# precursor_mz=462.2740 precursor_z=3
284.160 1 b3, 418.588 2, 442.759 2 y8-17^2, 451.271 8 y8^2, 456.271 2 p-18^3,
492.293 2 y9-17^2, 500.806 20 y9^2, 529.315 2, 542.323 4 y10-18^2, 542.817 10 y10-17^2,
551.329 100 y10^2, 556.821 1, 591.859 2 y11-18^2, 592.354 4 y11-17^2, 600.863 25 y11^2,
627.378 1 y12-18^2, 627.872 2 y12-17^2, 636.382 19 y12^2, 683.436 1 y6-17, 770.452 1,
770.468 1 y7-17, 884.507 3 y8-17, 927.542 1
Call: (+42.01)-AAVTVNSAKRGLR [probable, 90%]
Modifications: acetylation on the N-terminus | Chemical formula: C58H105N21O18 | Cleavages seen: 5 of 12 | Observed mass: 1383.800 Da

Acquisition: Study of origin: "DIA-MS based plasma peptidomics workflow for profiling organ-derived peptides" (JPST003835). Origin (species): Mus musculus. The study builds a DIA-MS peptidomics workflow for mouse plasma, using organ-derived peptides to make empirical spectral libraries. Peptide extracts from plasma and eleven organs were acquired by DDA and DIA, used to build libraries, and then applied to plasma DIA data. No digest: the peptides were measured without adding a protease. Acquired on timsTOF HT.